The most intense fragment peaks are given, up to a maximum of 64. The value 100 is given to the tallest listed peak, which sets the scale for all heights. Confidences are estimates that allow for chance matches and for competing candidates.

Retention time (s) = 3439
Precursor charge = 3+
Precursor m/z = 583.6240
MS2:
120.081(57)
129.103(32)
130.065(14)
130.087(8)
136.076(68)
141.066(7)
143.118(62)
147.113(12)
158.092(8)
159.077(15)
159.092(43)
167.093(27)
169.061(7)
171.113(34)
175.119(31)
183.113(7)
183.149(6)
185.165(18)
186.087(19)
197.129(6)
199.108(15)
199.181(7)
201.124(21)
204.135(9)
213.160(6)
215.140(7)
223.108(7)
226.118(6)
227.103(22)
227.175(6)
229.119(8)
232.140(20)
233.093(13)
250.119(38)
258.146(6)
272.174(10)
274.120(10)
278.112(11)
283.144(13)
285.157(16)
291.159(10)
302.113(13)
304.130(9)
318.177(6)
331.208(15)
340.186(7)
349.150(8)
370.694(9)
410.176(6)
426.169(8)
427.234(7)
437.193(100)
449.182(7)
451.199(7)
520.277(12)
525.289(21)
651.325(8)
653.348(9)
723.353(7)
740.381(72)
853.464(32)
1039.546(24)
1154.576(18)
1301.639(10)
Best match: VANYFDWISQH(cam)VGR (highly likely, 90%)
Mods: carbamidomethylation on H11 | Formula: C80H113N23O22 | Calculated mass: 1747.8431 Da | Precursor mass error: +4.1 ppm | Matched intensity: 63% | Backbone bonds with an ion: 12 of 13 | Precursor neutral mass: 1747.850 Da
Fragment ions:
  740.381 y6
  136.076 Y immonium
  143.118 a2
  120.081 F immonium
  159.092 W immonium
  250.119 internal NY-28
  171.113 b2
  853.464 y7
  175.119 y1
  1039.546 y8
  525.289 y4
  201.124 internal IS
  232.140 y2
  186.087 internal AN
  1154.576 y9
  285.157 b3
  331.208 y3
  302.113 internal DW
  520.277 y8^2
  278.112 internal NY
  1301.639 y10
  274.120 internal DW-28
  370.694 y6^2
  653.348 y5
  158.092 y1-17
  426.169 internal YFD
  651.325 y10^2
  349.150 internal ANY
  427.234 y7^2
  449.182 internal FDW
  723.353 y6-17
  183.113 internal IS-18
  410.176 internal SQH(cam)

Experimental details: Digestion of the proteins employed trypsin. Data were collected with HCD fragmentation on Q Exactive HF.